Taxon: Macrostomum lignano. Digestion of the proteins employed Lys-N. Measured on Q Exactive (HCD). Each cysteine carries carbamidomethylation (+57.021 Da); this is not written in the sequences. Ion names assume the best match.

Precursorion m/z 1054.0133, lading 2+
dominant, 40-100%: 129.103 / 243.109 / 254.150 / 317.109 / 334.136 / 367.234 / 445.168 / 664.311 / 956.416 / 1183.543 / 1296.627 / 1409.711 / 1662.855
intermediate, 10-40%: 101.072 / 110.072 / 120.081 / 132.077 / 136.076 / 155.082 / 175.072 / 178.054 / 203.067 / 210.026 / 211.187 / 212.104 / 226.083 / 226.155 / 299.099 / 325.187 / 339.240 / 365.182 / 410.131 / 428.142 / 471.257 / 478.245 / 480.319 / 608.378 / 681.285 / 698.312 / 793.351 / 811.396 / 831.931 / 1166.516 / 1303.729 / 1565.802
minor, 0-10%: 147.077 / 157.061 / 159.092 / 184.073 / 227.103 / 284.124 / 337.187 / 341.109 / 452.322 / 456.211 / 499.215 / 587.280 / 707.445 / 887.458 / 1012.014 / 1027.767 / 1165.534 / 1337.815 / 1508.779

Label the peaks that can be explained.
478.245  y4
664.311  y6
793.351  y7
956.416  y8
1183.543  y10
1296.627  y11
1409.711  y12
1508.779  y13
1565.802  y14
1662.855  y15
831.931  y15^2+
203.067  b2
317.109  b3
445.168  b4
698.312  b7
811.396  b8
1165.534  y10-H2O
1166.516  y10-NH3
299.099  b3-H2O
428.142  b4-NH3
681.285  b7-NH3
175.072  a2
155.082  internal-PG
243.109  internal-NQ
254.150  internal-PGV
367.234  internal-PGVL
480.319  internal-PGVLI
608.378  internal-PGVLIQ
101.072  Q immonium
136.076  Y immonium

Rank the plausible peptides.
SDNQPGVLIQVYEGERAMT
Confidence: high

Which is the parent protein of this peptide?
Heat shock cognate 71 kDa protein (A0A1I8HDS6), residues 434 to 452 (not unique: other genes encoding it, 7).

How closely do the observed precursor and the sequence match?
Referenced to the computed m/z of 1054.0099, the error is +3.3 ppm.

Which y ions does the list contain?
y4, y6, y7, y8, y10, y11, y12, y13, y14 and y15.